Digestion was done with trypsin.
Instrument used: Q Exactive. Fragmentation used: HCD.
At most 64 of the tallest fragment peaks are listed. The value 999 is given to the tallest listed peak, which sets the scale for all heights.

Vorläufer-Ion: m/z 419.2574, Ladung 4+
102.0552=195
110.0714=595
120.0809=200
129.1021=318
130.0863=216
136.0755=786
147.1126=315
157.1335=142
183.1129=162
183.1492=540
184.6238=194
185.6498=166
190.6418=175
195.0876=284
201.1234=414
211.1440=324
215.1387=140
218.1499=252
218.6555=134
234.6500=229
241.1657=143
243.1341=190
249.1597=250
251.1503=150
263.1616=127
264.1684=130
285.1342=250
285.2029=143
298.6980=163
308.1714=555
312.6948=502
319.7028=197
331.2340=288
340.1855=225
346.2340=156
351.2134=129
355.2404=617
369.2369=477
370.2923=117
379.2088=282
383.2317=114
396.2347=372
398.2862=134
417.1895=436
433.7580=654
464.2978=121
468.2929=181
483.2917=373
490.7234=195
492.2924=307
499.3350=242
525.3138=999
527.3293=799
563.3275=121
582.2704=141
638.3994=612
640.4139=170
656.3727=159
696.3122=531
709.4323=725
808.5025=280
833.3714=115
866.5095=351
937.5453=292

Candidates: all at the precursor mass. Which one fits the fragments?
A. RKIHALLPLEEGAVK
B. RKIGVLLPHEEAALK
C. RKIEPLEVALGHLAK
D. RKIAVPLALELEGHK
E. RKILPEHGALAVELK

C, RKIEPLEVALGHLAK. The b and y ion matches total 3 for A, 4 for B, 22 for C, 3 for D and 6 for E.

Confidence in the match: 0.99
Matched peaks: imm E = 102.06 | imm H = 110.07 | y1-H2O = 129.10 | y1-NH3 = 130.09 | y1 = 147.11 | internal PL-CO = 183.15 | b3-H2O 2+ = 190.64 | internal GH = 195.09 | y2-NH3 = 201.12 | internal PL = 211.14 | internal IE-CO = 215.14 | y2 = 218.15 | y4 2+ = 234.65 | internal IE = 243.13 | internal HL = 251.15 | y5 2+ = 263.16 | b4 2+ = 264.17 | b2 = 285.20 | internal LGH = 308.17 | b5 2+ = 312.69 | y6 2+ = 319.70 | y3 = 331.23 | internal IEP = 340.19 | b6 2+ = 369.24 | a3 = 370.29 | internal ALGH = 379.21 | y11 3+ = 383.23 | b3 = 398.29 | b7 2+ = 433.76 | y4 = 468.29 | b8 2+ = 483.29 | a4 = 499.34 | y5 = 525.31 | b4 = 527.33 | y6 = 638.40 | y7 = 709.43 | y8 = 808.50 | b7 = 866.51 | y9 = 937.55